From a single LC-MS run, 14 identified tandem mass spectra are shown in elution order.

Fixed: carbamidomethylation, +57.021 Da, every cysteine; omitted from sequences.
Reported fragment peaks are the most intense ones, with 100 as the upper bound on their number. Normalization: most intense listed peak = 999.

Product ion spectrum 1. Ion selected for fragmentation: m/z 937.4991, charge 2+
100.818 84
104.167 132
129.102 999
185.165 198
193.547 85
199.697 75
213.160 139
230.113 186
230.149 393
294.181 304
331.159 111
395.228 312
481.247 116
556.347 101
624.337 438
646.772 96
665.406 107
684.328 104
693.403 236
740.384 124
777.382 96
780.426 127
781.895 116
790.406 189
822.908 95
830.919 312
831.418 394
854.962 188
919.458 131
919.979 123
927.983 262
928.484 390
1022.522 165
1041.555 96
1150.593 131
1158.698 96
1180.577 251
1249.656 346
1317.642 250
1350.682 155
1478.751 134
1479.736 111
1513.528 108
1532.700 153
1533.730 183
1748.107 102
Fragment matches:
294.181 → y2
395.228 → y3
624.337 → y5
1180.577 → y11
1317.642 → y12
830.919 → y15++
213.160 → b2
556.347 → b5
693.403 → b6
780.426 → b7
1022.522 → b10
1150.593 → b11
1249.656 → b12
1350.682 → b13
1478.751 → b14
790.406 → b15++
781.895 → b15-NH3++
185.165 → a2
665.406 → a6
927.983 → precursor-H2O++
928.484 → precursor-NH3++
230.113 → internal TQ
230.149 → internal TK
331.159 → internal TQT
481.247 → internal KSQH
831.418 → y15++ M+1
Proposed peptides:
- IVKSQHSGNAQVTQTKF via the M+1 peak - 0.99
Backbone bonds with an ion: 10 of 16

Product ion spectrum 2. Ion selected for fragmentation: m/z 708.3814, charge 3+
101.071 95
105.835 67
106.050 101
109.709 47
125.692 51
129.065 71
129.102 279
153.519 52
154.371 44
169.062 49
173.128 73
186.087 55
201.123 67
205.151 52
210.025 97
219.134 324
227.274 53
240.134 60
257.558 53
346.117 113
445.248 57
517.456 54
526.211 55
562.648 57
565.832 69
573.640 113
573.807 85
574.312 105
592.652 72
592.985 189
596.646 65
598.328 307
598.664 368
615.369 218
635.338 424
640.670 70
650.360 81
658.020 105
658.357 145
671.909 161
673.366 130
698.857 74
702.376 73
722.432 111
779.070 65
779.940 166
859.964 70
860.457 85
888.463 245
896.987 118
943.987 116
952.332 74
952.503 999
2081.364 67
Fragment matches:
106.050 → y1
219.134 → y2
445.248 → b9++
565.832 → b11++
615.369 → b12++
671.909 → b13++
722.432 → b14++
779.940 → b15++
859.964 → b16++
888.463 → b17++
952.503 → b18++
201.123 → y2-H2O
943.987 → b18-NH3++
702.376 → precursor-NH3+++
346.117 → internal CGQ
101.071 → Q immonium
Proposed peptides:
- GSKSGRTSKKIVITDCGQLS via the M+1 peak - 0.99
Backbone bonds with an ion: 10 of 19

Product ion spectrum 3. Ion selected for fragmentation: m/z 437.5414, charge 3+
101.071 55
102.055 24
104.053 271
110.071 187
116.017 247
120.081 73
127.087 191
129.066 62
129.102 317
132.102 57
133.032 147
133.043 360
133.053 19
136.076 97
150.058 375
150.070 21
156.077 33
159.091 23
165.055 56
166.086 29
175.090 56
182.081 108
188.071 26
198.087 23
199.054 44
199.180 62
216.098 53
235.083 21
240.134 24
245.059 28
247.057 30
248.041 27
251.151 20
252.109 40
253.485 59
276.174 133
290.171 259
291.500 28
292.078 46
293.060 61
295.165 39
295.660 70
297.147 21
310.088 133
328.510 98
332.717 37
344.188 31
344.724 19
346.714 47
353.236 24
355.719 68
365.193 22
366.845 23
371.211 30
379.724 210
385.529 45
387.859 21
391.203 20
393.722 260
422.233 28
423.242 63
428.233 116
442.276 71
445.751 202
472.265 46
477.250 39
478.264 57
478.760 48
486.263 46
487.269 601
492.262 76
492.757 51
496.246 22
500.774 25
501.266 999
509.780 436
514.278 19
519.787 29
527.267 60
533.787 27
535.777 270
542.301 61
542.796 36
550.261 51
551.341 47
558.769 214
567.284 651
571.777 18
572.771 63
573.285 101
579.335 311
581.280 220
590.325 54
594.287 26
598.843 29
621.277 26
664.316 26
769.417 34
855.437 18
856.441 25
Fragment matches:
150.058 → y1
310.088 → y2
295.660 → b4++
344.188 → b5++
393.722 → b6++
501.266 → b8++
581.280 → b9++
292.078 → y2-H2O
573.285 → b4-NH3
856.441 → b7-NH3
428.233 → b7-H2O++
492.262 → b8-H2O++
492.757 → b8-NH3++
572.771 → b9-NH3++
101.071 → Q immonium
104.053 → M immonium
133.043 → C(cam) immonium
136.076 → Y immonium
Proposed peptides:
- RYRNPVSQCM - 0.99
Error: +0.3 ppm
Backbone bonds with an ion: 5 of 9
Termini: one end was not made by the enzyme

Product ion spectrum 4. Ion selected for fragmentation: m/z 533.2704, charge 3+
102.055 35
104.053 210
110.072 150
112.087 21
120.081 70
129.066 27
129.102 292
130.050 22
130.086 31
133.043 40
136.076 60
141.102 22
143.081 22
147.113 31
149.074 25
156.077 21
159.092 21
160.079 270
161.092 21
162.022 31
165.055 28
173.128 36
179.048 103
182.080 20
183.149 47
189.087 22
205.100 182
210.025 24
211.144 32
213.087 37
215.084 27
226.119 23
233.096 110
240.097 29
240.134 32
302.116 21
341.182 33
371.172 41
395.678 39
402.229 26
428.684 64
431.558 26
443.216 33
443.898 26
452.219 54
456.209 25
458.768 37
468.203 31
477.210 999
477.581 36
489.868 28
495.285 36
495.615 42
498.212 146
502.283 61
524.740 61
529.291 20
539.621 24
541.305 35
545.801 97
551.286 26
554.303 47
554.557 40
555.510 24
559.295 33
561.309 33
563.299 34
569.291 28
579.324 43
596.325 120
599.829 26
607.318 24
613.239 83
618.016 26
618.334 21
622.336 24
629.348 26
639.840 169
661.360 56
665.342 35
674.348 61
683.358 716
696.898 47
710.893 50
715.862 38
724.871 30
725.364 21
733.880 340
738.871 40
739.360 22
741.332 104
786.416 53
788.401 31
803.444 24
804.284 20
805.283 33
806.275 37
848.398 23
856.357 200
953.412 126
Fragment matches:
803.444 → y8
402.229 → y8++
458.768 → y9++
502.283 → y10++
545.801 → y11++
596.325 → y12++
639.840 → y13++
683.358 → y14++
733.880 → y15++
233.096 → b2
559.295 → y5-NH3
786.416 → y8-NH3
674.348 → y14-H2O++
724.871 → y15-H2O++
725.364 → y15-NH3++
215.084 → b2-H2O
302.116 → b3-H2O
205.100 → a2
104.053 → M immonium
112.087 → R-NH3 immonium
Proposed peptides:
- MTSSTSSIGGISSRAR - 0.99
Error: +0.3 ppm
Backbone bonds with an ion: 8 of 15
Termini: one end was not made by the enzyme

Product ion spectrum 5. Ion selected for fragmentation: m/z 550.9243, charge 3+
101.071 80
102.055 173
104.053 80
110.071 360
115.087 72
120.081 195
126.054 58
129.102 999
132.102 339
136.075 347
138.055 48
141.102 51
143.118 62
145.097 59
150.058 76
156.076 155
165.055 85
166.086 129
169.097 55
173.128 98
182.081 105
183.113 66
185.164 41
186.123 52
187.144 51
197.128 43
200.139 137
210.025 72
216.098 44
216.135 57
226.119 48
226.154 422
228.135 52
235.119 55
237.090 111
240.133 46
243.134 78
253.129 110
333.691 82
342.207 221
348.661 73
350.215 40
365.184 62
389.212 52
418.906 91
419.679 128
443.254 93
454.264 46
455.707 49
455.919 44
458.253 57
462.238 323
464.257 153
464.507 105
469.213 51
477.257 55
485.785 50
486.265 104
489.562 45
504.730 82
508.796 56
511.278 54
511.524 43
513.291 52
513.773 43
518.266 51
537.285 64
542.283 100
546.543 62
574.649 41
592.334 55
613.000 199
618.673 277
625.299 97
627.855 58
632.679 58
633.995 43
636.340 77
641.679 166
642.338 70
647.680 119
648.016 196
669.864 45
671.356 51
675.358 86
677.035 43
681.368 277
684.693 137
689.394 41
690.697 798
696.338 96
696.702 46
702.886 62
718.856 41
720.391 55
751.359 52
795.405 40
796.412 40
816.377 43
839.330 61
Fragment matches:
150.058 → y1
237.090 → y2
365.184 → y3
462.238 → y4
625.299 → y5
696.338 → y6
795.405 → y7
216.098 → b2
751.359 → b13++
839.330 → b7-NH3
419.679 → b7-H2O++
469.213 → b8-H2O++
504.730 → b9-H2O++
101.071 → a1
102.055 → E immonium
104.053 → M immonium
110.071 → H immonium
136.075 → Y immonium
796.412 → y7 M+1
Proposed peptides:
- QSIM(+15.99)EHNVAYPKSM - 0.95
Error: -1.9 ppm
Backbone bonds with an ion: 8 of 13
Termini: one end was not made by the enzyme

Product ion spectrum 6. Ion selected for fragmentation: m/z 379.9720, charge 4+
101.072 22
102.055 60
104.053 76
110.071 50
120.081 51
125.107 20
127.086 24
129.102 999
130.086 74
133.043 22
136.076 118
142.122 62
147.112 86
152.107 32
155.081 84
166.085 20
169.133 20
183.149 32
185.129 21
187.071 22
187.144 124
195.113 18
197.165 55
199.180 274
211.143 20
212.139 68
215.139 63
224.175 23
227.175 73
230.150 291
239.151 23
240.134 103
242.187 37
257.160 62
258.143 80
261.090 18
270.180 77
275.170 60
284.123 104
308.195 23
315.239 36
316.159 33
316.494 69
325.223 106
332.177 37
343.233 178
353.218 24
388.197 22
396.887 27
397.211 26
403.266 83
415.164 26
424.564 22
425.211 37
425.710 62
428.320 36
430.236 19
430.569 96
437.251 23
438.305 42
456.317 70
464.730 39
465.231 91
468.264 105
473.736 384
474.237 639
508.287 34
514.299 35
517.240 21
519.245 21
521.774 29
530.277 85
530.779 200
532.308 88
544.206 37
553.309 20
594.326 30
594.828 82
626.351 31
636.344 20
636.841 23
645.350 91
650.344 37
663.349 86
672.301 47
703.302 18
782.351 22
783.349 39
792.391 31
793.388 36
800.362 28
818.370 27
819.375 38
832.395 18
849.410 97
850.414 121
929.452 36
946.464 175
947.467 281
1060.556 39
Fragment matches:
147.112 → y1
275.170 → y2
403.266 → y3
532.308 → y4
663.349 → y5
332.177 → y5++
792.391 → y6
849.410 → y7
425.211 → y7++
946.464 → y8
473.736 → y8++
316.159 → y8+++
530.277 → y9++
594.326 → y10++
430.236 → y11+++
227.175 → b2
456.317 → b4
129.102 → y1-H2O
130.086 → y1-NH3
257.160 → y2-H2O
258.143 → y2-NH3
514.299 → y4-H2O
464.730 → y8-H2O++
438.305 → b4-H2O
199.180 → a2
428.320 → a4
284.123 → internal PGE
325.223 → internal LTK-H2O
343.233 → internal LTK
397.211 → internal LPGE
415.164 → internal PGEM
517.240 → internal MEKQ
544.206 → internal PGEME
672.301 → internal PGEMEK
101.072 → Q immonium
102.055 → E immonium
104.053 → M immonium
316.494 → y8+++ M+1
425.710 → y7++ M+1
430.569 → y11+++ M+1
465.231 → y8-H2O++ M+1
474.237 → y8++ M+1
530.779 → y9++ M+1
594.828 → y10++ M+1
793.388 → y6 M+1
850.414 → y7 M+1
947.467 → y8 M+1
Proposed peptides:
- ILTKLPGEMEKQK via the M+2 peak - 0.99
Backbone bonds with an ion: 11 of 12

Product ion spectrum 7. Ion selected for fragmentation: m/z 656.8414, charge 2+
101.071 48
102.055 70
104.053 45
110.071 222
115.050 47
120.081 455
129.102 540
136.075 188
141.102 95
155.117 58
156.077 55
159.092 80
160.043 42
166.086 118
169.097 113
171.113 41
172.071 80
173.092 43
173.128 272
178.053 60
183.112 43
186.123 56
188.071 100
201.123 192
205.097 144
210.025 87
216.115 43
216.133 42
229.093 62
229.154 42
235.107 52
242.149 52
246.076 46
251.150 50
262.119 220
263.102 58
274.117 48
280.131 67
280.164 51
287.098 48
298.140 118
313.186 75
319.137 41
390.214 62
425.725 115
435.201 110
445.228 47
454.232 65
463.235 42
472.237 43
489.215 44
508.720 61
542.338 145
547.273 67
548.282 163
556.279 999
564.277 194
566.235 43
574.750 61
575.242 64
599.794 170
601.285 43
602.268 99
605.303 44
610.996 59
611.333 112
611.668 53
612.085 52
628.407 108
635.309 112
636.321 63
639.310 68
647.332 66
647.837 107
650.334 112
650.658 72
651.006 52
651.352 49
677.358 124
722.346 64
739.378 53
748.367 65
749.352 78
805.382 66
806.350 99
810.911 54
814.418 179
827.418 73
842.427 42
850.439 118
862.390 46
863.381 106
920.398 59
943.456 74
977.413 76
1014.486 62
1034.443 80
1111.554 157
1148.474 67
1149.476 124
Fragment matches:
205.097 → y1
262.119 → y2
390.214 → y3
564.277 → y5
677.358 → y6
814.418 → y7
943.456 → y8
472.237 → y8++
1014.486 → y9
1111.554 → y10
556.279 → y10++
599.794 → y11++
201.123 → b2
635.309 → b6
463.235 → y8-H2O++
547.273 → y10-H2O++
183.112 → b2-H2O
280.164 → b3-H2O
173.128 → a2
647.332 → precursor-H2O++
280.131 → internal PAE-H2O
298.140 → internal PAE
435.201 → internal PAEH
548.282 → internal PAEHI
102.055 → E immonium
110.071 → H immonium
159.092 → W immonium
647.837 → precursor-H2O++ M+1
Proposed peptides:
- LSPAEHISSKGW via the M+1 peak - 0.99
Backbone bonds with an ion: 10 of 11

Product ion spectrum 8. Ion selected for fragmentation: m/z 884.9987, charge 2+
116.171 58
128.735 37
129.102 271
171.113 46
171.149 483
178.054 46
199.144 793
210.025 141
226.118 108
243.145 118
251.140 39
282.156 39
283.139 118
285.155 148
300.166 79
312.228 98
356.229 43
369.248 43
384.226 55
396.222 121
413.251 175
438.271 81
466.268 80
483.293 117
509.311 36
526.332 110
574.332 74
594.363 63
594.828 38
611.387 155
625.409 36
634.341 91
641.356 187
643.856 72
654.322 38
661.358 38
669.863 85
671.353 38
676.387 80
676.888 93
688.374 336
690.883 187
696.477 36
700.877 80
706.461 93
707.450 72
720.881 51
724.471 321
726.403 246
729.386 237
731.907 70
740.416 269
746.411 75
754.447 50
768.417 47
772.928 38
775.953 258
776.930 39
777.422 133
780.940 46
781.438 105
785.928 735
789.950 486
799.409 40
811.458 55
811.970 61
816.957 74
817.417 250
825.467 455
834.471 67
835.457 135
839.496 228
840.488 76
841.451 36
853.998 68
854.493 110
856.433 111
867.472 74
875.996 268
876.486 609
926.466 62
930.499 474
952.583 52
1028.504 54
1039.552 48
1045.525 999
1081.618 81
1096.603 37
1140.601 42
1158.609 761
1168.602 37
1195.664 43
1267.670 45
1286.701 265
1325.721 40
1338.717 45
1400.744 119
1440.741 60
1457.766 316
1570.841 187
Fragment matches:
574.332 → y5
688.374 → y6
817.417 → y7
930.499 → y8
1045.525 → y9
1158.609 → y10
1286.701 → y11
643.856 → y11++
1400.744 → y12
700.877 → y12++
1457.766 → y13
729.386 → y13++
1570.841 → y14
785.928 → y14++
835.457 → y15++
199.144 → b2
312.228 → b3
369.248 → b4
483.293 → b5
611.387 → b6
724.471 → b7
839.496 → b8
952.583 → b9
1081.618 → b10
1195.664 → b11
676.387 → b12++
740.416 → b13++
789.950 → b14++
825.467 → b15++
671.353 → y6-NH3
799.409 → y7-H2O
1028.504 → y9-NH3
1140.601 → y10-H2O
1440.741 → y13-NH3
720.881 → y13-NH3++
776.930 → y14-H2O++
777.422 → y14-NH3++
466.268 → b5-NH3
594.363 → b6-NH3
706.461 → b7-H2O
707.450 → b7-NH3
731.907 → b13-NH3++
780.940 → b14-H2O++
781.438 → b14-NH3++
816.957 → b15-NH3++
171.149 → a2
696.477 → a7
875.996 → precursor-H2O++
876.486 → precursor-NH3++
171.113 → internal LG
243.145 → internal NK
285.155 → internal LGN
300.166 → internal GNK
356.229 → internal NKI
384.226 → internal VLGN
413.251 → internal LGNK
676.888 → b12++ M+1
Proposed peptides:
- VVLGNKIDLENRQVAT - 0.99
Error: -0.8 ppm
Backbone bonds with an ion: 15 of 15
Termini: one end was not made by the enzyme

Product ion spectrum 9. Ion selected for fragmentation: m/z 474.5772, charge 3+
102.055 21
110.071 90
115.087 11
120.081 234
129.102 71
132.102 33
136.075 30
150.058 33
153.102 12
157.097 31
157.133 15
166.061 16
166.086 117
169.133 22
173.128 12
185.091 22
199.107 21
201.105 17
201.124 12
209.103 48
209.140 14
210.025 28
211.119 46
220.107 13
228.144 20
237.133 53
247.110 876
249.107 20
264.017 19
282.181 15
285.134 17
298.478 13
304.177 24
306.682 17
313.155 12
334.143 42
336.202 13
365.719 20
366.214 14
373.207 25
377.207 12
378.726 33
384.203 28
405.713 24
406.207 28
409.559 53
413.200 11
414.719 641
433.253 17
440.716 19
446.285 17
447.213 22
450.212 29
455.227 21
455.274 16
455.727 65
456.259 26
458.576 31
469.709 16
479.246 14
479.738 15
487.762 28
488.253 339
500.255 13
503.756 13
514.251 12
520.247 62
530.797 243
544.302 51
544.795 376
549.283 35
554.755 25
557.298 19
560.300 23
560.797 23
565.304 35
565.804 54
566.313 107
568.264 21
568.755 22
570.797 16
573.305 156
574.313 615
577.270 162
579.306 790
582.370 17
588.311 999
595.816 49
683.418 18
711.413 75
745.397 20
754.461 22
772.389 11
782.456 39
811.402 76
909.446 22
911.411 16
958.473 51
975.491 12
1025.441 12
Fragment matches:
150.058 → y1
247.110 → y2
334.143 → y3
228.144 → b2
456.259 → b4
306.682 → b5++
414.719 → b7++
975.491 → b8
488.253 → b8++
544.795 → b9++
588.311 → b10++
211.119 → b2-NH3
811.402 → b7-NH3
405.713 → b7-H2O++
406.207 → b7-NH3++
958.473 → b8-NH3
479.246 → b8-H2O++
479.738 → b8-NH3++
579.306 → b10-H2O++
157.097 → internal SP-CO
173.128 → internal LS-CO
185.091 → internal SP
201.124 → internal LS
520.247 → internal RTDF
102.055 → E immonium
120.081 → F immonium
Proposed peptides:
- ARVERTDFLSPM - 0.99
Error: -2.5 ppm
Backbone bonds with an ion: 8 of 11
Termini: one end was not made by the enzyme

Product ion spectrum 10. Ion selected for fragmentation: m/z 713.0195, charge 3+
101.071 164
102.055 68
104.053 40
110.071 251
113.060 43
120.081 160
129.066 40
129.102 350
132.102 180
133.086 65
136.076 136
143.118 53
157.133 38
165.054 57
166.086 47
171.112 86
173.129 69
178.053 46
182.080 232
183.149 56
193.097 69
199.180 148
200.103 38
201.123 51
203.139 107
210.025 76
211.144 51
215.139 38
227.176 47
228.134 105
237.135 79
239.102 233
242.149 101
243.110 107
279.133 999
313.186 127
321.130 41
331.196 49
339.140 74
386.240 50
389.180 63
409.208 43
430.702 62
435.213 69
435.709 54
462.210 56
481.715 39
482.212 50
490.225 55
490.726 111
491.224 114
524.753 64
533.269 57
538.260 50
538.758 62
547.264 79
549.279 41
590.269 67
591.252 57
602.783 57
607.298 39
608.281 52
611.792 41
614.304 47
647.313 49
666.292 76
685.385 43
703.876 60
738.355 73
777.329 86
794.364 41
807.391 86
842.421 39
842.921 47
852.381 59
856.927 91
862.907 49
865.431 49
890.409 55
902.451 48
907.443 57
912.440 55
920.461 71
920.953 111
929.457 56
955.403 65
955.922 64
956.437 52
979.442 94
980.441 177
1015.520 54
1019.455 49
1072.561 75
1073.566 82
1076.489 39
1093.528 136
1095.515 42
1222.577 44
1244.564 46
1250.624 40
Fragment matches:
182.080 → y1
279.133 → y2
243.110 → b2
608.281 → b5
794.364 → b6
907.443 → b7
865.431 → b14++
929.457 → b15++
389.180 → y3-H2O
462.210 → b4-NH3
590.269 → b5-H2O
591.252 → b5-NH3
777.329 → b6-NH3
890.409 → b7-NH3
1019.455 → b8-NH3
738.355 → b12-H2O++
807.391 → b13-NH3++
856.927 → b14-NH3++
920.461 → b15-H2O++
920.953 → b15-NH3++
101.071 → a1
102.055 → E immonium
110.071 → H immonium
136.076 → Y immonium
Proposed peptides:
- QNVHEWLEETKVHVQPY via the M+1 peak - 0.90
Backbone bonds with an ion: 7 of 16

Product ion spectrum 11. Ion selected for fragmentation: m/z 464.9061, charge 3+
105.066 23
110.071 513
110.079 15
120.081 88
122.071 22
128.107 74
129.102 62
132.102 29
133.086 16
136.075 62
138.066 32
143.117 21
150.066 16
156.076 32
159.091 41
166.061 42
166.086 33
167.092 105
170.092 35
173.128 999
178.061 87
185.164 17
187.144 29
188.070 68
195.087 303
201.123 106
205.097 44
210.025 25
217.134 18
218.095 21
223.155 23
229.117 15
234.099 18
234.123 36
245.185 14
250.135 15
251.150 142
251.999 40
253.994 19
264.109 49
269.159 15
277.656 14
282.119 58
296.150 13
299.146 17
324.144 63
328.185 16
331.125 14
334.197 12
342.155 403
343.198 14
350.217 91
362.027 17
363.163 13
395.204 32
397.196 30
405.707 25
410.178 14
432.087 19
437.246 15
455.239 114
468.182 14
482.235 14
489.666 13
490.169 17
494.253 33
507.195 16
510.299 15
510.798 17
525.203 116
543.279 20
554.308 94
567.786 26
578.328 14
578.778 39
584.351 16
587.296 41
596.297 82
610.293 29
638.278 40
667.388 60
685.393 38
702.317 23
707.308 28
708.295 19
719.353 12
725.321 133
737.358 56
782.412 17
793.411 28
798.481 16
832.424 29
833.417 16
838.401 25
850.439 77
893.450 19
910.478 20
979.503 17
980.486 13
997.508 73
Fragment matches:
205.097 → y1
342.155 → y2
455.239 → y3
554.308 → y4
277.656 → y4++
667.388 → y5
334.197 → y5++
782.412 → y6
910.478 → y7
997.508 → y8
567.786 → y9++
596.297 → y10++
201.123 → b2
395.204 → b4
482.235 → b5
610.293 → b6
725.321 → b7
363.163 → b7++
838.401 → b8
324.144 → y2-H2O
893.450 → y7-NH3
979.503 → y8-H2O
980.486 → y8-NH3
587.296 → y10-H2O++
707.308 → b7-H2O
708.295 → b7-NH3
173.128 → a2
167.092 → internal GH-CO
195.087 → internal GH
223.155 → internal IH-CO
229.117 → internal DL
251.150 → internal IH
264.109 → internal GHS-H2O
282.119 → internal GHS
328.185 → internal DLV
331.125 → internal SQD
350.217 → internal VIH
410.178 → internal GHSQ
468.182 → internal HSQD
110.071 → H immonium
159.091 → W immonium
Proposed peptides:
- SIGHSQDLVIHW via the M+1 peak - 0.99
Backbone bonds with an ion: 10 of 11

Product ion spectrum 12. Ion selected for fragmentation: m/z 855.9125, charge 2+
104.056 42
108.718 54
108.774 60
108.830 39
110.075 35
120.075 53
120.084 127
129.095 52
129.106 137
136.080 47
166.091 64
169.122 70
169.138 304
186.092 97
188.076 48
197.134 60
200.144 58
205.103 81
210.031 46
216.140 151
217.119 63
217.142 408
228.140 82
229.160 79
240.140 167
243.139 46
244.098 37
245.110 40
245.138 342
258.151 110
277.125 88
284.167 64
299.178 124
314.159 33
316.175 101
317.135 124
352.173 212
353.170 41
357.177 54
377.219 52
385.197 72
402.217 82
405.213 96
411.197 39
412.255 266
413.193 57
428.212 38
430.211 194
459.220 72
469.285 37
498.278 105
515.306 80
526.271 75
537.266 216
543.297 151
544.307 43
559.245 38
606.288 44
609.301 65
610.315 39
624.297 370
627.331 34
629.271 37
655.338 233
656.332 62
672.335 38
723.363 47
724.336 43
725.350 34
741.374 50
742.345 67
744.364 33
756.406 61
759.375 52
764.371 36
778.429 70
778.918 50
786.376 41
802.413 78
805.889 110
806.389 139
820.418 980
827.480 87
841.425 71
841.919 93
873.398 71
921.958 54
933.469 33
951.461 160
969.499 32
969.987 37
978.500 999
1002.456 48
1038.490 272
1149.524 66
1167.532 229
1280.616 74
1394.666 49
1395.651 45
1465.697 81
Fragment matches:
537.266 → y5
624.297 → y6
723.363 → y7
820.418 → y8
951.461 → y9
1038.490 → y10
1167.532 → y11
1280.616 → y12
1394.666 → y13
1465.697 → y14
430.211 → b4
543.297 → b5
672.335 → b6
759.375 → b7
606.288 → y6-H2O
802.413 → y8-H2O
1149.524 → y11-H2O
526.271 → b5-NH3
742.345 → b7-NH3
402.217 → a4
357.177 → internal NLE
412.255 → internal PVSK
428.212 → internal ANLE
Proposed peptides:
- LMANLESMPVSKGGEF via the M+1 peak - 0.99
Backbone bonds with an ion: 10 of 15

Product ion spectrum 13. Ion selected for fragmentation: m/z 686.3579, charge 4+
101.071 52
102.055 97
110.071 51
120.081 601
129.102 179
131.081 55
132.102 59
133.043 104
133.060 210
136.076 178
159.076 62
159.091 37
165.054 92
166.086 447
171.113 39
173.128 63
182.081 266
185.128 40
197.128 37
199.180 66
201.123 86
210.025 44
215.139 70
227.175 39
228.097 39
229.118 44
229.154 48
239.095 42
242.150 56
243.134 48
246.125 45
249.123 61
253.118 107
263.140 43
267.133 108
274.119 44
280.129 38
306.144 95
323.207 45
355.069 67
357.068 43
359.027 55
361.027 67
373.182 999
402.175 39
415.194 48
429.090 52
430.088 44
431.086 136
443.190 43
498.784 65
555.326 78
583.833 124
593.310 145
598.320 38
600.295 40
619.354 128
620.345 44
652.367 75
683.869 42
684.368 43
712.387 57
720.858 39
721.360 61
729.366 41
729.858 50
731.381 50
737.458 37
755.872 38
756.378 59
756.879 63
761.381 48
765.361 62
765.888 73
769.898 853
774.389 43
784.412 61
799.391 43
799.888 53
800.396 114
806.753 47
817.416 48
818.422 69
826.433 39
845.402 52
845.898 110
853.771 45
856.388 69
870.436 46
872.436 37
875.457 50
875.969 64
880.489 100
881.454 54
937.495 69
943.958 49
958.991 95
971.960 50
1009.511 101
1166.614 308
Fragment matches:
166.086 → y1
267.133 → y2
1009.511 → y9
373.182 → b3
498.784 → b9++
555.326 → b10++
583.833 → b11++
619.354 → b12++
683.869 → b13++
712.387 → b14++
769.898 → b15++
818.422 → b16++
806.753 → b23+++
249.123 → y2-H2O
306.144 → y3-H2O
593.310 → y11-H2O++
761.381 → b15-NH3++
131.081 → internal GT-CO
159.076 → internal GT
171.113 → internal GI
173.128 → internal SI-CO
199.180 → internal II-CO
201.123 → internal SI
215.139 → internal IE-CO
227.175 → internal II
229.118 → internal LD
242.150 → internal IGA
243.134 → internal IE
323.207 → internal PPK
652.367 → internal PPKSIE
102.055 → E immonium
120.081 → F immonium
684.368 → b13++ M+1
Proposed peptides:
- RTDPRSGIIIGAEGDPPKSIELDGTF via the M+1 peak - 0.99
Backbone bonds with an ion: 13 of 25

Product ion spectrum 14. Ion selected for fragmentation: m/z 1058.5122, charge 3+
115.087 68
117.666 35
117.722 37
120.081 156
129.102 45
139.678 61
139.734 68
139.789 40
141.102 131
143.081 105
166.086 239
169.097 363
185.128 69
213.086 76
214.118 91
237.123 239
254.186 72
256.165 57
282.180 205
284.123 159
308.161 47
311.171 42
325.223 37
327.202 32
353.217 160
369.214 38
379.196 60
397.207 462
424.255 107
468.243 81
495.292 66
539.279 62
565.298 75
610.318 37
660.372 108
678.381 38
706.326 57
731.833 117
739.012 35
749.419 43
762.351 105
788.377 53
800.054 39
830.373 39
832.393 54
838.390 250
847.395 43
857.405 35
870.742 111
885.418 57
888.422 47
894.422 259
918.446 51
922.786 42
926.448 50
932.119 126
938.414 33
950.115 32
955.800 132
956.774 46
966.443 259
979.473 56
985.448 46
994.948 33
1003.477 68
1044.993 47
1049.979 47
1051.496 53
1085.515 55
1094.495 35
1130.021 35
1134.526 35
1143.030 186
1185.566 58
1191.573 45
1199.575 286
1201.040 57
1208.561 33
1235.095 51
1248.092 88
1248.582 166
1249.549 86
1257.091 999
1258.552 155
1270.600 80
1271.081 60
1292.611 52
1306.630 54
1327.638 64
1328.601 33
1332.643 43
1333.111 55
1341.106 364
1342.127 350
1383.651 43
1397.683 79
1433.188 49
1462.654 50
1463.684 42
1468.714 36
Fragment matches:
166.086 → y1
237.123 → y2
308.161 → y3
379.196 → y4
660.372 → y7
830.373 → b7
1094.495 → b9
1462.654 → b12
731.833 → b12++
788.377 → b13++
966.443 → b17++
994.948 → b18++
1143.030 → b21++
1199.575 → b22++
1257.091 → b23++
1341.106 → b25++
1397.683 → b26++
1433.188 → b27++
1468.714 → b28++
1049.979 → b19-H2O++
1134.526 → b21-NH3++
1248.092 → b23-H2O++
1248.582 → b23-NH3++
214.118 → internal AAA
256.165 → internal AIA
282.180 → internal PAL
284.123 → internal DPA
327.202 → internal AIAA
353.217 → internal PAIA
397.207 → internal PALD
424.255 → internal PAIAA
495.292 → internal PAIAAA
565.298 → internal PALDPA
120.081 → F immonium
Proposed peptides:
- NNDKSRDYTRPDLPSGDGQPALDPAIAAAF via the M+1 peak - 0.90
Backbone bonds with an ion: 14 of 29

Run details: The sample derives from Homo sapiens. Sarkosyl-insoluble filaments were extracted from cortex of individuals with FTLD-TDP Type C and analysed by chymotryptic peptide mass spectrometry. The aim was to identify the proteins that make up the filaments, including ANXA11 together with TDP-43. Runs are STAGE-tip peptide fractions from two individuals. Experimental condition: material: prefrontal cortex, sarkosyl-insoluble filament extract; clinical group: FTLD-TDP type C; extract: sarkosyl-insoluble, chymotrypsin digest; fraction: 4. The digesting enzyme was chymotrypsin. Which instrument and fragmentation? Q Exactive Plus and HCD.